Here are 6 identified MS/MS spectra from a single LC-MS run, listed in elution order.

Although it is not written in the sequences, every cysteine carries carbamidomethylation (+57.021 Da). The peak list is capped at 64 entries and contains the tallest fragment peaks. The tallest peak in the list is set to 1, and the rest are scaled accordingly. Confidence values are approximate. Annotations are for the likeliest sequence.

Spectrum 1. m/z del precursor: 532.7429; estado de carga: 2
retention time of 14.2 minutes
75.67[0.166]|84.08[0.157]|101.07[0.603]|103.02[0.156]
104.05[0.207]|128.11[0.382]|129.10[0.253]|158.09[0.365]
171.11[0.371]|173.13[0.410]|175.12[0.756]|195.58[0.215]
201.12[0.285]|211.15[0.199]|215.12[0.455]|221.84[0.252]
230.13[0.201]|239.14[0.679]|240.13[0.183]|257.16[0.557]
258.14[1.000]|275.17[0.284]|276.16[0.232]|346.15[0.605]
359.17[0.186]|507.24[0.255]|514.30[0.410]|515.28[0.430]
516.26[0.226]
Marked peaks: [(175.12, "y1"), (507.24, "y4"), (201.12, "b2"), (158.09, "y1-NH3"), (359.17, "y3-NH3"), (173.13, "a2"), (101.07, "immonium Q"), (104.05, "immonium M")]
Ranked matches: {"VTDNQMNSR": 0.90}
Protein: Cd(2+)-exporting ATPase (SP_2101, A0A0H2US09)

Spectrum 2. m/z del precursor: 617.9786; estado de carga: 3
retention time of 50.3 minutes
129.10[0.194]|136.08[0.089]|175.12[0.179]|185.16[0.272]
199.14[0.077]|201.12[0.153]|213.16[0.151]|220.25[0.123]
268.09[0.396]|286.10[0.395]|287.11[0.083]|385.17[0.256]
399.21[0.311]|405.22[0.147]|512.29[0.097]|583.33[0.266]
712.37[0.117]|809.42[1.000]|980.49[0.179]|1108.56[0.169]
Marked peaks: [(175.12, "y1"), (399.21, "y3"), (512.29, "y4"), (583.33, "y5"), (712.37, "y6"), (809.42, "y7"), (405.22, "y7++"), (980.49, "y9"), (1108.56, "y11"), (286.10, "b3-H2O"), (385.17, "b4-H2O"), (185.16, "internal VI-CO"), (201.12, "internal TV"), (213.16, "internal VI")]
Ranked matches: {"DSTVIVEGAGNPEAISHR": 0.90}
Protein: Chaperonin GroEL (groEL, P0A335)

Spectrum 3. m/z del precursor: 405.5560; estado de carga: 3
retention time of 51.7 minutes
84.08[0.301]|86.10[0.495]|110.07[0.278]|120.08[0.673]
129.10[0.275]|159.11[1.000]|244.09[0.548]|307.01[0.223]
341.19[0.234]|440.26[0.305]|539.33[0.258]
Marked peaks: [(341.19, "y3"), (440.26, "y4"), (539.33, "y5"), (129.10, "y1-H2O"), (159.11, "a2"), (244.09, "internal DQ"), (84.08, "immonium K-NH3"), (110.07, "immonium H"), (120.08, "immonium F")]
Ranked matches: {"SVDQVFVVGHK": 0.90}
Protein: Cyclic-di-AMP phosphodiesterase (SP_2205, A0A0H2USK7)

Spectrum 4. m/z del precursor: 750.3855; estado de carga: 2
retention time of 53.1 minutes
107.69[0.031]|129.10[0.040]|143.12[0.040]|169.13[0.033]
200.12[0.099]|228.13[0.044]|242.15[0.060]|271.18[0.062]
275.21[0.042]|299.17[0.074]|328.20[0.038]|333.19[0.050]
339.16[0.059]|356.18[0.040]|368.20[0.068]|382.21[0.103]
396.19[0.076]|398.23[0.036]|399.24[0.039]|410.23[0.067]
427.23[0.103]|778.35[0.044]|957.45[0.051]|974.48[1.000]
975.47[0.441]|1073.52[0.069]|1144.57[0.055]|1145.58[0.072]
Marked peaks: [(333.19, "y3"), (778.35, "y7"), (974.48, "y9"), (1144.57, "y11"), (228.13, "b3"), (427.23, "b5"), (957.45, "y9-NH3"), (339.16, "b4-NH3"), (382.21, "internal PVGQ"), (1145.58, "y11 iso1")]
Ranked matches: {"GGIQAVPVGQMEASR": 0.90}
Protein: Amino acid ABC transporter, amino acid-binding protein/permease protein (SP_1241, A0A0H2UQ91)

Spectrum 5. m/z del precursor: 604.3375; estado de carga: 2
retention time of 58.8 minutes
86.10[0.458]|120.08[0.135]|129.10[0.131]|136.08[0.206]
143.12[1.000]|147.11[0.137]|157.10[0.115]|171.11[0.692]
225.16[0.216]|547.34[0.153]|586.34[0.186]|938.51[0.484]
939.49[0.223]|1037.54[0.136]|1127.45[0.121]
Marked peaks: [(147.11, "y1"), (547.34, "y5"), (938.51, "y9"), (171.11, "b2"), (129.10, "y1-H2O"), (143.12, "a2"), (157.10, "internal VG"), (86.10, "immonium L/I"), (136.08, "immonium Y")]
Ranked matches: {"GLVGGYNSSILK": 0.90}
Protein: ATP synthase gamma chain (atpG, Q97PT5)

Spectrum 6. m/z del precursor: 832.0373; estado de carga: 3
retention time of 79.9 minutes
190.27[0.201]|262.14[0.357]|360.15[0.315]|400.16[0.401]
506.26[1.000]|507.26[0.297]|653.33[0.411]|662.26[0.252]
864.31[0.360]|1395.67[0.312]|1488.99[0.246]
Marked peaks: [(262.14, "y2"), (506.26, "y4"), (653.33, "y5"), (400.16, "b3"), (864.31, "b7")]
Ranked matches: {"FDHSDFDVHNAAEIQDFPFDK": 0.90}
Protein: 3-oxoacyl-[acyl-carrier-protein] synthase 2 (fabF, A0A0H2UNK4)

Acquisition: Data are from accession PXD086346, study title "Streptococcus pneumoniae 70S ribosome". The biological source of the sample is Streptococcus pneumoniae TIGR4. Purified 70S ribosomes were lysed in LDS buffer with nuclease. 20 µg of protein was run partway into a 10% Bis-Tris gel and Coomassie stained. Each lane was cut into three slices and digested with trypsin. LC-MS/MS on a Q Exactive HF. Digestion was done with trypsin. The instrument was Q Exactive HF.